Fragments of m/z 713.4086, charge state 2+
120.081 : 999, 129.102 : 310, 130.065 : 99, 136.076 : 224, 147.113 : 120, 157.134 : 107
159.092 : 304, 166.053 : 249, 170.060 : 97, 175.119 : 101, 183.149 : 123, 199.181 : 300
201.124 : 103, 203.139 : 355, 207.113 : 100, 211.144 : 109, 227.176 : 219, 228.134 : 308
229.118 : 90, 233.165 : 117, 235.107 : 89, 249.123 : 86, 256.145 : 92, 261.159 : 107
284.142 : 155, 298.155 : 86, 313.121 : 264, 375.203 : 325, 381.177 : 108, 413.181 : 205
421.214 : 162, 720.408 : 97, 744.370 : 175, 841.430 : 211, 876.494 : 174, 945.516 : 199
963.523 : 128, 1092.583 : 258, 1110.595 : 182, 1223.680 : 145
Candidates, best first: {"LLVEHQGVSFLLA": "secure, 99%"}
Mods: none | Chemical formula: C67H108N16O18 | Calculated monoisotopic mass: 1424.8028 Da | Intensity explained: 40% | Backbone bonds with an ion: 6 of 12 | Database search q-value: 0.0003 | Source protein: Medium-chain specific acyl-CoA dehydrogenase, mitochondrial (Acadm, P45952) | Species: Mus musculus | Peptide ends: one end was not made by the enzyme
Assignments: 120.08 (Imm-F); 199.18 (a_2); 203.14 (y_2); 227.18 (b_2); 720.41 (b_6); 876.49 (b_8); 945.52 (b_9-H2O); 963.52 (b_9); 1092.58 (b_10-H2O); 1110.60 (b_10); 1223.68 (b_11)

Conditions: The sample was sourced from Mus musculus. Sample conditions: material: kidney mitochondrial membranes; genotype: wild type; health: healthy; time: age 4-5 weeks. Cleavage enzyme: trypsin. Measured on Q Exactive HF (HCD).